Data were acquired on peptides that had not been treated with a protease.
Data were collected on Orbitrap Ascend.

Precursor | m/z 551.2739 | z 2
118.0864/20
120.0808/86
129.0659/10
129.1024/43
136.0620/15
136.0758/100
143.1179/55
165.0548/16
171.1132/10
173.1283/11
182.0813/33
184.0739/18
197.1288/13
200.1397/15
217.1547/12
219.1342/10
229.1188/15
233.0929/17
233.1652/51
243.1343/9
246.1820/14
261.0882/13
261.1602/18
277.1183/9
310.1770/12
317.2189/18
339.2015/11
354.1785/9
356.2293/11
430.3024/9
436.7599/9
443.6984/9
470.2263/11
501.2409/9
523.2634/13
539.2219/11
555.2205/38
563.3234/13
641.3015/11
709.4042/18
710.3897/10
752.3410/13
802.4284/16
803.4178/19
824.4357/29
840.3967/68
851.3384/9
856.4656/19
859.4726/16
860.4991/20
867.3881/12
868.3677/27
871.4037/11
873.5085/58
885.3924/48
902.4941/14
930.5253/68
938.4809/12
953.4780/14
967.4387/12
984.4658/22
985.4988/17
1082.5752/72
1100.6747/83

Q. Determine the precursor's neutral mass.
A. With 1.00728 as the proton mass, (m/z − 1.00728) × 2 = 1100.533 Da.

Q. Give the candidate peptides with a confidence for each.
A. YNNFKSMVV
How sure: 0.99
Other candidates: none in contention

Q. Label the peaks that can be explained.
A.
ion	m/z
y1	118.0864
y2	217.1547
y5	563.3234
y6	710.3897
y7	824.4357
y8	938.4809
b4	539.2219
b7	885.3924
b8	984.4658
b2-17	261.0882
b7-18	867.3881
b7-17	868.3677
b8-17	967.4387
immonium F	120.0808
immonium Y	136.0758

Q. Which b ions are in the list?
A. b4, b7 and b8.